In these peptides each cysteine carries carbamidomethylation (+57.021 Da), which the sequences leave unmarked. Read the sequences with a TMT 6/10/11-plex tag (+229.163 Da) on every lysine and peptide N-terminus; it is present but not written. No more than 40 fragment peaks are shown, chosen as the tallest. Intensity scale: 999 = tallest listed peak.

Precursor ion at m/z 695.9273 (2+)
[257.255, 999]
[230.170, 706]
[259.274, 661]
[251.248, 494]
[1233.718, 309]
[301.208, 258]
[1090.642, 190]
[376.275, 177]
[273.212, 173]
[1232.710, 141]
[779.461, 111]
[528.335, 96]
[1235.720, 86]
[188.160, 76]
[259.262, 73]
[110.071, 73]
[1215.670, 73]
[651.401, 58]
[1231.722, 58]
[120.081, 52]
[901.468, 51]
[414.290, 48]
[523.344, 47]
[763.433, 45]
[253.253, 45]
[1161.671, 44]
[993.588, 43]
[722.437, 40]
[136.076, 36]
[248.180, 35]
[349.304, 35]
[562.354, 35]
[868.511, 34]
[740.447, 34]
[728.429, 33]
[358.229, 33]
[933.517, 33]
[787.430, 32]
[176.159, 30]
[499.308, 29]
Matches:
  APTLGAQFK: confident, 99%
Formula: C59[13C]8H109N13[15N]2O16; Error: +1.1 ppm; Share of listed intensity explained: 35%; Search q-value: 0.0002; Species: Mytilus galloprovincialis; Precursor neutral mass: 1389.840 Da; Stretches of unproven order: none
Fragment annotation: 376.275 (y1); 523.344 (y2); 651.401 (y3); 722.437 (y4); 779.461 (y5); 993.588 (y7); 1090.642 (y8); 301.208 (b1); 499.308 (b3); 740.447 (b6); 868.511 (b7); 273.212 (a1); 120.081 (imm(F)); 230.170 (intact tag)

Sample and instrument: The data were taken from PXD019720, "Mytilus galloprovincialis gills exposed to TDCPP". The material is from Mytilus galloprovincialis. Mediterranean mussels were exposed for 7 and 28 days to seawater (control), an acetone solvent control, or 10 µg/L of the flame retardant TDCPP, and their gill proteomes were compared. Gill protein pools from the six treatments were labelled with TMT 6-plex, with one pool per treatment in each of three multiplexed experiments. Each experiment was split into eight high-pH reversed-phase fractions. Sample conditions: run type: fraction series; material: gills; mixed conditions: control, solvent control (acetone) and TDCPP 10 µg/L at 7 and 28 days; extract: high pH reversed-phase peptide fraction; fraction: fraction 7. Cleaved with trypsin. Spectra were acquired on LTQ Orbitrap Elite.